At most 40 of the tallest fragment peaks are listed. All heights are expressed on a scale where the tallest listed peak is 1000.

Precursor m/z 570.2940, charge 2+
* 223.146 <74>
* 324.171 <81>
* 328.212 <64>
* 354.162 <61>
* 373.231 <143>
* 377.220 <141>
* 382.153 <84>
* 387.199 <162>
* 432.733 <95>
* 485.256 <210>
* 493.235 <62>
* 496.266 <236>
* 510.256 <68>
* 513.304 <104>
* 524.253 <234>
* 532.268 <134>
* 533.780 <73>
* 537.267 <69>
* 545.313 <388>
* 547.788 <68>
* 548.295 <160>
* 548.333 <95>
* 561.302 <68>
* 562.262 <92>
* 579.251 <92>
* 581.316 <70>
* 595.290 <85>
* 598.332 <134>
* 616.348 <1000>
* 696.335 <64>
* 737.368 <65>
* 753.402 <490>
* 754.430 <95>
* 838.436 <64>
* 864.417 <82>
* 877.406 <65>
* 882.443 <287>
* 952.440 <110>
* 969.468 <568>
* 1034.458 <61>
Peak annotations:
* 545.313 = y5
* 616.348 = y6 +A
* 753.402 = y7 +H
* 882.443 = y8 +E
* 969.468 = y9 +S
* 524.253 = b4
* 595.290 = b5 +A
* 696.335 = b6 +T
* 864.417 = b8 +AP
* 598.332 = y6-H2O
* 952.440 = y9-NH3
* 561.302 = precursor-H2O++
Proposed sequence: (+57.02)-LSEHATAPTR
Conf.: fairly confident
Mass error: +0.3 ppm
Source protein: Deoxyuridine 5'-triphosphate nucleotidohydrolase (Dut, Q9CQ43)
Residues: 29-38
Taxon: Mus musculus
Precursor neutral mass: 1138.573 Da
Stretches of unproven order: A7-P8, T9-R10

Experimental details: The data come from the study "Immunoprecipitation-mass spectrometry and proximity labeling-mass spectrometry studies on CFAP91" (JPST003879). The sample was obtained from Mus musculus. Peptides were generated by digestion with trypsin.